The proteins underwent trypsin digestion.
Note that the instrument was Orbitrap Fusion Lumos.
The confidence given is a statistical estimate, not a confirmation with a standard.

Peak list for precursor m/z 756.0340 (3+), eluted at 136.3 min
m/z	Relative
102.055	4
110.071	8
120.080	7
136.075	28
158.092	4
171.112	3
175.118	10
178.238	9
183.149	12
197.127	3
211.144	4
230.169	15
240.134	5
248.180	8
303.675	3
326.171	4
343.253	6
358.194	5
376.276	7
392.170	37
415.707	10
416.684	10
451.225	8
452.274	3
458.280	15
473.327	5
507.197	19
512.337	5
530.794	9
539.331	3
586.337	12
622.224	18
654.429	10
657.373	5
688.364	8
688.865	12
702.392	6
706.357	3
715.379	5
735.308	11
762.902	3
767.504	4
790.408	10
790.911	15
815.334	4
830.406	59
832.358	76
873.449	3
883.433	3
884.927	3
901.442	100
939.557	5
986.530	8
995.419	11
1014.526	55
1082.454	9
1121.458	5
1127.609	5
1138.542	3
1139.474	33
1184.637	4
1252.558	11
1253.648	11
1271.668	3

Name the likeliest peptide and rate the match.
[TMT6plex]-LDQEDALLGSYPIDDGC[Carbamidomethyl]R
Conf.: 99%

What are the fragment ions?
102.055  E immonium
136.075  Y immonium
158.092  y1-17
171.112  int(LG)
175.118  y1
183.149  int(PI-28)
211.144  int(PI)
230.169  tag ion
326.171  int(PID)
343.253  b1
392.170  y3
416.684  y7(2+)
458.280  b2
507.197  y4
586.337  b3
622.224  y5
715.379  b4
735.308  y6
815.334  y7-17
830.406  b5
832.358  y7
873.449  a6
883.433  b6-18
901.442  b6
986.530  a7
995.419  y8
1014.526  b7
1082.454  y9
1121.458  y10-18
1127.609  b8
1139.474  y10
1184.637  b9
1252.558  y11
1253.648  b10-18
1271.668  b10